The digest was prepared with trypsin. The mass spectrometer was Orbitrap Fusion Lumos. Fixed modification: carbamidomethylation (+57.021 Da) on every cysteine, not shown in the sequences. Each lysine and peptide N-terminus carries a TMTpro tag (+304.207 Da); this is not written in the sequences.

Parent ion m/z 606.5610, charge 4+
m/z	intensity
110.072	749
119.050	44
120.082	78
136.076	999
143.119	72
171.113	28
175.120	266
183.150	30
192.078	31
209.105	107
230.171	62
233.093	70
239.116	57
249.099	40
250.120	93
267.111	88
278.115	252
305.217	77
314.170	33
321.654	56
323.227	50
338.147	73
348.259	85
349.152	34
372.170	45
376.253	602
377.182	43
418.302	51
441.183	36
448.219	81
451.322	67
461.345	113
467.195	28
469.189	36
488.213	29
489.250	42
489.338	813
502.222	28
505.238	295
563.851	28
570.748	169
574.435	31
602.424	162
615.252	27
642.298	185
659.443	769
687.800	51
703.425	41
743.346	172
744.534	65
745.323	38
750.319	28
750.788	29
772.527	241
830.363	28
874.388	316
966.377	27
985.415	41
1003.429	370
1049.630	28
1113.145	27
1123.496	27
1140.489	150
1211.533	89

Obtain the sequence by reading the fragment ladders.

Given a precursor m/z of 606.5610 and a charge of 4+, the neutral mass equals 2422.215 Da.

Start at 19.018 (water plus a proton) and follow the y series from the C-terminus:
y1 175.120: +156.102 = R
y3 377.182: +202.062 = a mass that would fit A + M, or D + S
y4 448.219: +71.037 = A
y5 505.238: +57.019 = G
y6 642.298: +137.060 = H
y7 743.346: +101.048 = T
y8 874.388: +131.042 = M
y9 1003.429: +129.041 = E
y10 1140.489: +137.060 = H
y11 1211.533: +71.044 = A
Beyond the last y ion, up to the whole peptide (MH+): 1211.69 = an unassigned stretch

Take a proton (1.007) as the start and read the b series from the N-terminus:
b1 376.253: +375.246 = A with the terminal +304.21
b2 489.338: +113.085 = L/I
b3 602.424: +113.086 = L/I
b4 659.443: +57.019 = G
b5 772.527: +113.084 = L/I
b7 1049.630: +277.103 = a mass that would fit N + Y

Given the precursor mass, the b ion at 1049.630 and the y ion at 1211.533 break bonds that are 163.07 apart: Y

Putting the steps together: ALLGL(277.103 Da)YAHEMTHGA(202.062 Da)R. This is not a full sequence. Any L could be I.

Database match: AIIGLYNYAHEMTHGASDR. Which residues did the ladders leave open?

277.103 = YN (calculated 277.106)
202.062 = SD (calculated 202.059)
Peptide mass: 2422.202 Da (calculated).

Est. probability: 0.99
Fragment assignments: immonium Y at 136.076; b_2 at 489.338; b_4 at 659.443; immonium H at 110.072; b_1 at 376.253; y_9 at 1003.429; y_8 at 874.388; y_5 at 505.238; y_1 at 175.120; int YN at 278.115; b_5 at 772.527; y_6 at 642.298; y_7 at 743.346; y_10^2 at 570.748; b_3 at 602.424; y_10 at 1140.489; a_2 at 461.345; int AH at 209.105; int YN-28 at 250.120; y_11 at 1211.533; int HE at 267.111; a_1 at 348.259; y_4 at 448.219; whole tag at 305.217; int AHE at 338.147; int IG-28 at 143.119; a_5 at 744.534; int TH at 239.116; y_6^2 at 321.654; y_12^2 at 687.800; int YAH at 372.170; y_3 at 377.182; y_9-18 at 985.415; int HE-18 at 249.099; int AHEM at 469.189; int NYA at 349.152; y_5-17 at 488.213; y_9^2 at 502.222; b_7 at 1049.630; int IG at 171.113